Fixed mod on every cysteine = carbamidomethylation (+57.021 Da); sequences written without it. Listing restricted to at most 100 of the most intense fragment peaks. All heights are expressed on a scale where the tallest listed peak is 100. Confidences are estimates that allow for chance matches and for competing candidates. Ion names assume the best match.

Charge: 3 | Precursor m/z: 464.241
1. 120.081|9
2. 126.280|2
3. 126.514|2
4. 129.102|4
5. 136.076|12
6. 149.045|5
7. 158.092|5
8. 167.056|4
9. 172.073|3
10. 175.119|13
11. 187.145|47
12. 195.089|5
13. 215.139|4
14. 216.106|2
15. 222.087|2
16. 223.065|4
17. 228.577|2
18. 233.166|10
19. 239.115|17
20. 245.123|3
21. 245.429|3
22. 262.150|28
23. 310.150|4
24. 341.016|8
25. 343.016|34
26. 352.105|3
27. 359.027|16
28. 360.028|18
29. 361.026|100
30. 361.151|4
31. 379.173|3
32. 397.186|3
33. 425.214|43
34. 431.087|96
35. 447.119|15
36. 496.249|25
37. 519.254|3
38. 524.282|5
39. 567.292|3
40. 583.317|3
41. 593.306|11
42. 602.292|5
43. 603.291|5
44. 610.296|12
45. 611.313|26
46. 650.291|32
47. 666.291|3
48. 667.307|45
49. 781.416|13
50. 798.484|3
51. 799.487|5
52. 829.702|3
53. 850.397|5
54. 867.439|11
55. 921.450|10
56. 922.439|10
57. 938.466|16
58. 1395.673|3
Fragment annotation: 175.12 y(1) +R | 262.15 y(2) +S | 425.21 y(3) +Y | 496.25 y(4) +A | 610.30 y(5) +N | 667.31 y(6) +G | 867.44 y(8) +SI | 938.47 y(9) +A | 215.14 b(2) +TI | 524.28 b(5) +THA | 611.31 b(6) +S | 781.42 b(8) +IG | 158.09 y(1)-NH3 | 245.12 y(2)-NH3 | 650.29 y(6)-NH3 | 850.40 y(8)-NH3 | 921.45 y(9)-NH3 | 593.31 b(6)-H2O | 187.15 a(2) | 583.32 a(6) | 172.07 int GN | 239.12 int TH | 310.15 int THA | 136.08 imm. Y
Proposed peptide: TITHASIGNAYSR (prob. 99%)
Modified residues: none | Intensity explained: 50% | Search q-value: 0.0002 | Protein: Leucine-rich PPR motif-containing protein, mitochondrial (LOC113497831, A0A7E5VYJ3) | Taxon: Trichoplusia ni | Precursor neutral mass: 1389.701 Da | Order taken from the database: T1-I2, T3-H4

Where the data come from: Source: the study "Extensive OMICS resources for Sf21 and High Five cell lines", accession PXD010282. The study covers Spodoptera frugiperda and Trichoplusia ni. Conditions of this sample: strain: High Five; material: cells; extract: tryptic peptides, high pH reversed-phase prefractionated; method: MaxQuant Andromeda peak list, HCD FTMS. Proteins were proteolysed with trypsin. Processing: isotope clusters collapsed and converted to charge 1; other peaks left as measured.